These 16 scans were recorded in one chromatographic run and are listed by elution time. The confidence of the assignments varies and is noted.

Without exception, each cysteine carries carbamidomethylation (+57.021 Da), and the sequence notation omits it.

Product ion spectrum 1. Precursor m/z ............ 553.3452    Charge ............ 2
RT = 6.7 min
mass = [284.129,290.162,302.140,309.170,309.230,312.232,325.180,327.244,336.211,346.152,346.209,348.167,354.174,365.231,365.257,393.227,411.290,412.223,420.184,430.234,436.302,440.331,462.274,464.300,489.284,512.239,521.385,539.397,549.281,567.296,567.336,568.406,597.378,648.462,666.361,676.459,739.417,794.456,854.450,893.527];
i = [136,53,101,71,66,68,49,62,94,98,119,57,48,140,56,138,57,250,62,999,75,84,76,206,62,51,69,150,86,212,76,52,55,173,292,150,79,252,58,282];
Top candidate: VLVKVHPEGK
Assignment confidence: almost certain, 99%
Modified residues: none
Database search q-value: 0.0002
Observed mass: 1104.676 Da
Explained peaks: 284.13 (internal PEG) | 312.23 (b3) | 327.24 (internal VKV) | 365.23 (internal KVH) | 412.22 (y4-H2O) | 430.23 (y4) | 440.33 (b4) | 464.30 (internal VKVH) | 521.39 (b5-H2O) | 539.40 (b5) | 549.28 (y5-H2O) | 567.30 (y5) | 648.46 (a6) | 666.36 (y6) | 676.46 (b6) | 794.46 (y7) | 893.53 (y8)

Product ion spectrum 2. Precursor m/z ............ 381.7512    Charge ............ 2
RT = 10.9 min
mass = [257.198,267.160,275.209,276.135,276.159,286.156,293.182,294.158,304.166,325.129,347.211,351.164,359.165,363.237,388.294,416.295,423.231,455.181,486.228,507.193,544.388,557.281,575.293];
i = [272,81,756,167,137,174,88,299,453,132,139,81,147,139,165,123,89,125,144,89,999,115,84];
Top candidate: AFGVLKK
Assignment confidence: highly likely, 95%
Modified residues: none
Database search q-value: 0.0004
Protein: fumarate hydratase (LOC123448683, A0A8I6XFJ2)
Protein positions: 79-85
Organism: Hordeum vulgare
Observed mass: 761.488 Da
Explained peaks: 257.20 (y2-H2O) | 275.21 (y2) | 276.14 (b3) | 304.17 (internal FGV) | 388.29 (y3) | 544.39 (y5)

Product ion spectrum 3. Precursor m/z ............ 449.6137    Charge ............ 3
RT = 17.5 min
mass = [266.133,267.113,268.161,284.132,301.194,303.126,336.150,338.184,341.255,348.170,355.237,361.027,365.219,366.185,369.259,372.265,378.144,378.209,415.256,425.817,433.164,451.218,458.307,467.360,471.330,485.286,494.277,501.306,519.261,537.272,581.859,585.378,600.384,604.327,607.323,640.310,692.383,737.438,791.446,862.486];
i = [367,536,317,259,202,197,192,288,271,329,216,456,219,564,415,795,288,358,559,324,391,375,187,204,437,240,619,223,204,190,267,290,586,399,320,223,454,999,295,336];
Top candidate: LAALLQHEVKPK
Assignment confidence: highly likely, 90%
Modified residues: none
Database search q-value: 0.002
Protein: Predicted protein (LOC123449400, F2D8E6)
Protein positions: 238-249
Organism: Hordeum vulgare
Observed mass: 1345.819 Da
Explained peaks: 355.24 (y3-NH3) | 365.22 (b7-H2O^2) | 372.27 (y3) | 471.33 (y4) | 581.86 (y10^2) | 737.44 (y6)

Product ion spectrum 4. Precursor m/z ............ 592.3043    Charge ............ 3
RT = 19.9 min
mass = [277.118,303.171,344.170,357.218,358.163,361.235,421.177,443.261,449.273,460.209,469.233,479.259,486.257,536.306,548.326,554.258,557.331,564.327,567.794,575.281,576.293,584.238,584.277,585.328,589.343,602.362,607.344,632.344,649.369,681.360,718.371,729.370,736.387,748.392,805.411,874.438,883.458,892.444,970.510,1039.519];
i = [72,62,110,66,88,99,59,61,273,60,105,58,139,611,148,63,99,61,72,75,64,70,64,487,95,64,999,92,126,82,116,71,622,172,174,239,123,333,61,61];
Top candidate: KLDEVYGSFEASSSKK
Assignment confidence: almost certain, 99%
Modified residues: none
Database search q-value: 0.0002
Observed mass: 1773.891 Da
Explained peaks: 277.12 (internal FE) | 357.22 (b3) | 358.16 (internal LDE) | 421.18 (internal GSFE) | 449.27 (y4) | 469.23 (b4-NH3) | 486.26 (b4) | 536.31 (y5) | 557.33 (a5) | 585.33 (b5) | 607.34 (y6) | 718.37 (y7-H2O) | 736.39 (y7) | 748.39 (b6) | 805.41 (b7) | 874.44 (b8-H2O) | 883.46 (y8) | 892.44 (b8) | 1039.52 (b9)

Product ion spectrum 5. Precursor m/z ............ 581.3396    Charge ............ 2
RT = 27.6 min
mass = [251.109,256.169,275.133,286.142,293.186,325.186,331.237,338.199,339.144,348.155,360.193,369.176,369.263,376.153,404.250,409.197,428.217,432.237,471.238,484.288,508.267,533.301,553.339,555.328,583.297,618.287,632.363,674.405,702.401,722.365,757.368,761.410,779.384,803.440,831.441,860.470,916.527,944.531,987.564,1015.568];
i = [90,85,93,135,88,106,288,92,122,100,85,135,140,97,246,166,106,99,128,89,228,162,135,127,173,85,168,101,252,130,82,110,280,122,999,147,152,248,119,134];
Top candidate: LVRDAFELAK
Assignment confidence: almost certain, 99%
Modified residues: none
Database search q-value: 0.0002
Protein: AAA+ ATPase domain-containing protein (LOC123401345, A0A8I6Y5V6)
Protein positions: 262-271
Organism: Hordeum vulgare
Observed mass: 1160.665 Da
Explained peaks: 331.24 (y3) | 369.26 (b3) | 484.29 (b4) | 555.33 (b5) | 674.41 (a6) | 702.40 (b6) | 831.44 (b7) | 916.53 (a8) | 944.53 (b8) | 987.56 (a9) | 1015.57 (b9)

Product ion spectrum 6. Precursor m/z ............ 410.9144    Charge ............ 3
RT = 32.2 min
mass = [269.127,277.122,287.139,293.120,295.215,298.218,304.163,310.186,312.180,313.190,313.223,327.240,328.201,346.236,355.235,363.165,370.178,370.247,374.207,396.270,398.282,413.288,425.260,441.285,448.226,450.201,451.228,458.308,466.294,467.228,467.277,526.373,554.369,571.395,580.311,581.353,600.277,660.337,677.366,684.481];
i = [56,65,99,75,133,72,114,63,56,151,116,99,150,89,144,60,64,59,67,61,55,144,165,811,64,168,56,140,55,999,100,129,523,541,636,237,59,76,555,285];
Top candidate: IKIQAPELYR
Assignment confidence: about even, 60%
Observed mass: 1229.721 Da
Explained peaks: 370.25 (internal KIQ) | 441.29 (internal KIQA) | 466.29 (b4-NH3) | 526.37 (a5) | 554.37 (b5) | 580.31 (y4) | 660.34 (y5-NH3) | 677.37 (y5)

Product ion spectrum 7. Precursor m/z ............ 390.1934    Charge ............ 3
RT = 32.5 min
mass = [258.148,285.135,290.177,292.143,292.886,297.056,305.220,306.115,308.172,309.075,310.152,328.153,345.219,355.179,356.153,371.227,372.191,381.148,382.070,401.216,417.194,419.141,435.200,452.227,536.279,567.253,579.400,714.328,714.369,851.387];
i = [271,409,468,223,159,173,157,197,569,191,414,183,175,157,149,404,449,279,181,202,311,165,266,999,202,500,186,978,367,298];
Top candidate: FAVHFDGYGR
Assignment confidence: highly likely, 90%
Modified residues: none
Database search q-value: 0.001
Protein: RRM domain-containing protein (LOC123424545, A0A8I7B4Q0)
Protein positions: 108-117
Organism: Hordeum vulgare
Observed mass: 1167.558 Da
Explained peaks: 308.17 (internal AVH) | 417.19 (y7-H2O^2) | 435.20 (y4-NH3) | 452.23 (y4) | 567.25 (y5) | 714.33 (y6) | 851.39 (y7)

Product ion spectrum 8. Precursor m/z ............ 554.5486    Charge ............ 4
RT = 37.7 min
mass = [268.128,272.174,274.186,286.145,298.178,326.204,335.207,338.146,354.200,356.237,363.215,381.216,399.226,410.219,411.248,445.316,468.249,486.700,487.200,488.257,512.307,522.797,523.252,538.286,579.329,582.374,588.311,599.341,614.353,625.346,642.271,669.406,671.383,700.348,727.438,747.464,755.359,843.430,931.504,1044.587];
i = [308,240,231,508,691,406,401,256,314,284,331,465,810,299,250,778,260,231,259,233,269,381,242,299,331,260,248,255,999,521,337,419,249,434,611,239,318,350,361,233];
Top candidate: LTTTIGTTNMHLFDSHGKIK
Assignment confidence: highly likely, 90%
Modified residues: none
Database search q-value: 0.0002
Protein: DNA topoisomerase 2 (LOC123401725, A0A8I6YCV4)
Protein positions: 1006-1025
Organism: Hordeum vulgare
Observed mass: 2214.165 Da
Explained peaks: 298.18 (b3-H2O) | 326.20 (y6-H2O^2) | 335.21 (y6^2) | 399.23 (b4-H2O) | 410.22 (internal SHGK) | 445.32 (y4) | 512.31 (b5-H2O) | 522.80 (y9^2) | 582.37 (y5) | 669.41 (y6) | 843.43 (y15^2) | 931.50 (y8) | 1044.59 (y9)

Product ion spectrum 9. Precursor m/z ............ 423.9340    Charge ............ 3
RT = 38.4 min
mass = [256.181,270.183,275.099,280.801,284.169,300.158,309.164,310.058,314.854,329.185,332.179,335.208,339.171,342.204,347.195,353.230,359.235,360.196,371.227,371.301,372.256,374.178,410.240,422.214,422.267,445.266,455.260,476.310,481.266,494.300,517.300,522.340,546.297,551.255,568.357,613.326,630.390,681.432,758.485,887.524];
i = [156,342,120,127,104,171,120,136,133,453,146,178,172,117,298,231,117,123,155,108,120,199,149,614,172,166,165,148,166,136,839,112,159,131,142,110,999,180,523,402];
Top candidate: GIVLEKIGIEAK
Assignment confidence: almost certain, 99%
Modified residues: none
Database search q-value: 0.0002
Protein: Predicted protein (F2D861)
Protein positions: 48-59
Organism: Hordeum vulgare
Observed mass: 1268.780 Da
Explained peaks: 270.18 (b3) | 300.16 (internal GIE) | 329.19 (y3-H2O) | 342.20 (internal VLE) | 347.20 (y3) | 371.23 (y7-NH3^2) | 494.30 (b5-H2O) | 517.30 (y5) | 630.39 (y6) | 758.49 (y7) | 887.52 (y8)

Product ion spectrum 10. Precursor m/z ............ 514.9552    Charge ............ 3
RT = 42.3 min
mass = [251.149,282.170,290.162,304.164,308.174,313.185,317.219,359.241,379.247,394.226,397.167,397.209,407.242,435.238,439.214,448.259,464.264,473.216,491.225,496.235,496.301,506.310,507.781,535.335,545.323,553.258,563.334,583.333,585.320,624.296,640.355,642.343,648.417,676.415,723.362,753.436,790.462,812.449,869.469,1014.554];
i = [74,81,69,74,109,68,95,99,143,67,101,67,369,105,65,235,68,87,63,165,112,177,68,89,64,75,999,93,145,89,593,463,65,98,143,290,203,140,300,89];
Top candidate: ISVTGAGGFIGSHIAR
Assignment confidence: highly likely, 90%
Modified residues: none
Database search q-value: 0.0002
Protein: NAD-dependent epimerase/dehydratase domain-containing protein (LOC123450602, M0W5U3)
Protein positions: 32-47
Organism: Hordeum vulgare
Observed mass: 1541.844 Da
Explained peaks: 359.24 (y3) | 496.30 (y4) | 507.78 (y10^2) | 583.33 (y5) | 640.36 (y6) | 753.44 (y7) | 1014.55 (y10)

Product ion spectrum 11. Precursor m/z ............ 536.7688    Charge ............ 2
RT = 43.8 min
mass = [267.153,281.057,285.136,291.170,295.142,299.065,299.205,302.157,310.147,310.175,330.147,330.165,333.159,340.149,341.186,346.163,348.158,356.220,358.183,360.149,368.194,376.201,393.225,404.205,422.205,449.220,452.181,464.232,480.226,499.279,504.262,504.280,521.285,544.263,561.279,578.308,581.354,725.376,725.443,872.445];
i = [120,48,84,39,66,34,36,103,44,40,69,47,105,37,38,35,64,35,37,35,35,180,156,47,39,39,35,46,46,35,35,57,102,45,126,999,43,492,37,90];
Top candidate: EAFFGQFAR
Assignment confidence: almost certain, 99%
Modified residues: none
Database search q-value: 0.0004
Protein: Peroxidase (LOC123428517, F2DZ09)
Protein positions: 290-298
Organism: Hordeum vulgare
Observed mass: 1071.523 Da
Explained peaks: 330.15 (b3-H2O) | 333.16 (internal FGQ) | 348.16 (b3) | 376.20 (y3-NH3) | 393.23 (y3) | 480.23 (internal FFGQ) | 504.26 (y4-NH3) | 521.29 (y4) | 561.28 (y5-NH3) | 578.31 (y5) | 725.38 (y6) | 872.45 (y7)

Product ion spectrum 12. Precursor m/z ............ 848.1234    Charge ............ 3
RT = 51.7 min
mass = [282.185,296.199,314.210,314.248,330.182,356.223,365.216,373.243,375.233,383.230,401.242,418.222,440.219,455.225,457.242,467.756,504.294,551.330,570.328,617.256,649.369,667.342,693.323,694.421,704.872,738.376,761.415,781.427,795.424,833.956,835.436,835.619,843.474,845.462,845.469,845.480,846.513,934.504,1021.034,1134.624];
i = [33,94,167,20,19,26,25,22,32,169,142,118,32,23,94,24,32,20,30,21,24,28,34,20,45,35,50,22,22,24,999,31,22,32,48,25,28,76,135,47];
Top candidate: IISSPLTMASHGNVLSVPAYETVR
Assignment confidence: highly likely, 90%
Modified residues: none
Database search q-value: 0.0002
Protein: Mitochondrial-processing peptidase subunit alpha (LOC123442902, A0A8I6WPR8)
Protein positions: 476-499
Organism: Hordeum vulgare
Observed mass: 2541.348 Da
Explained peaks: 296.20 (b3-H2O) | 314.21 (b3) | 375.23 (y3) | 383.23 (b4-H2O) | 401.24 (b4) | 418.22 (y7^2) | 467.76 (y8^2) | 667.34 (y5) | 694.42 (b7-H2O) | 704.87 (b14^2) | 738.38 (y6) | 761.42 (b15^2) | 835.44 (y7) | 843.47 (b8) | 845.46 (b17-H2O^2) | 934.50 (y8) | 1134.62 (y10)

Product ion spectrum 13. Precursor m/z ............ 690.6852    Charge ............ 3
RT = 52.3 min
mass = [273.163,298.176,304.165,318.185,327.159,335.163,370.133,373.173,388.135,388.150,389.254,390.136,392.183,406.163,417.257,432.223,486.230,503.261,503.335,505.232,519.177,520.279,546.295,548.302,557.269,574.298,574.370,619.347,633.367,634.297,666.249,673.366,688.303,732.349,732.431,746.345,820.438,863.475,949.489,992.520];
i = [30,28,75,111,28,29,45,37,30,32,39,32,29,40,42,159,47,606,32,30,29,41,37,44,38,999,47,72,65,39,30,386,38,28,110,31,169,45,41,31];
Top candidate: VKDYLLMEEEFVAAQER
Assignment confidence: almost certain, 99%
Modified residues: none
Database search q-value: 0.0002
Protein: Predicted protein (LOC123424618, F2E7G1)
Protein positions: 77-93
Organism: Hordeum vulgare
Observed mass: 2069.034 Da
Explained peaks: 304.17 (y2) | 318.19 (internal FVA) | 388.14 (internal EEE) | 388.15 (internal EEF-H2O) | 390.14 (internal MEE) | 392.18 (internal DYL) | 406.16 (internal EEF) | 432.22 (y3) | 486.23 (y4-NH3) | 503.26 (y4) | 505.23 (internal EEFV) | 519.18 (internal MEEE) | 520.28 (internal KDYL) | 557.27 (y5-NH3) | 574.30 (y5) | 619.35 (b5) | 673.37 (y6) | 732.43 (b6) | 820.44 (y7) | 863.48 (b7) | 949.49 (y8) | 992.52 (b8)

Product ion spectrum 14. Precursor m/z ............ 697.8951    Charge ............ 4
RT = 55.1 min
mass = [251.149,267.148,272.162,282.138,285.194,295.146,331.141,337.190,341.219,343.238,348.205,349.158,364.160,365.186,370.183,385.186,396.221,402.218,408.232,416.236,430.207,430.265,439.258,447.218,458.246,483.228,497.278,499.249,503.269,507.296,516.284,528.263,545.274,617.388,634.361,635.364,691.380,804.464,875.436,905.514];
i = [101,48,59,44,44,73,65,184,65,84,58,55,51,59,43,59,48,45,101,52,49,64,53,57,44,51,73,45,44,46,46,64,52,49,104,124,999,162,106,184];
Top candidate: LHPPAPLLLPHEVSEPGVTLGGFSVPK
Assignment confidence: highly likely, 90%
Modified residues: none
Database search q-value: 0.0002
Protein: Predicted protein (F2DHY4)
Protein positions: 402-428
Organism: Hordeum vulgare
Observed mass: 2787.551 Da
Explained peaks: 251.15 (b2) | 272.16 (internal TLG) | 337.19 (y7-H2O^2) | 343.24 (y3) | 348.21 (b3) | 430.27 (y4) | 439.26 (b12^3) | 634.36 (y6) | 691.38 (y7) | 804.46 (y8) | 905.51 (y9)

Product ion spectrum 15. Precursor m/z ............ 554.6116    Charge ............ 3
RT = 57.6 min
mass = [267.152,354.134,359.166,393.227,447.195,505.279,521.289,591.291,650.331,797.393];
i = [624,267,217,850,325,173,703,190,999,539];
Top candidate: FSLNQGAFFEQFAR
Assignment confidence: highly likely, 90%
Modified residues: none
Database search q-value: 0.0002
Observed mass: 1660.813 Da
Explained peaks: 393.23 (y3) | 521.29 (y4) | 650.33 (y5) | 797.39 (y6)

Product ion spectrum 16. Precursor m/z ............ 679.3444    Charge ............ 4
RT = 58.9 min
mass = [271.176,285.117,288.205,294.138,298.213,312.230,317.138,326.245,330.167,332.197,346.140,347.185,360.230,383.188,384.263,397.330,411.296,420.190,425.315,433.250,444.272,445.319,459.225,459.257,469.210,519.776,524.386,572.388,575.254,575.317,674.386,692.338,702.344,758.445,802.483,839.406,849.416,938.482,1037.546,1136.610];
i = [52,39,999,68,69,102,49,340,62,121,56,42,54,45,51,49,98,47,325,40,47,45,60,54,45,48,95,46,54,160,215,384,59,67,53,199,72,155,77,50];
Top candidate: FALESFWDGKSSAEDLEKVATDLR
Assignment confidence: about even, 60%
Observed mass: 2713.348 Da
Explained peaks: 271.18 (y2-NH3) | 288.21 (y2) | 330.17 (internal LES) | 332.20 (b3) | 575.32 (y5) | 674.39 (y6) | 802.48 (y7)

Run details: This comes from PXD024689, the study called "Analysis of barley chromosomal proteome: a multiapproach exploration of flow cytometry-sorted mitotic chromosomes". The origin of the sample is Hordeum vulgare. Formaldehyde-fixed flow-sorted chromosomes were decrosslinked by heat, DNA digested by nuclease, proteins digested with trypsin in-gel or in-solution, peptides fractionated by SCX or reversed-phase microgradient, then nanoLC-MS/MS on a maXis UHR-Q-TOF, top-5 data-dependent CID. Sample details: strain: Morex. Enzymatic digestion was performed using trypsin. Instrument = maXis.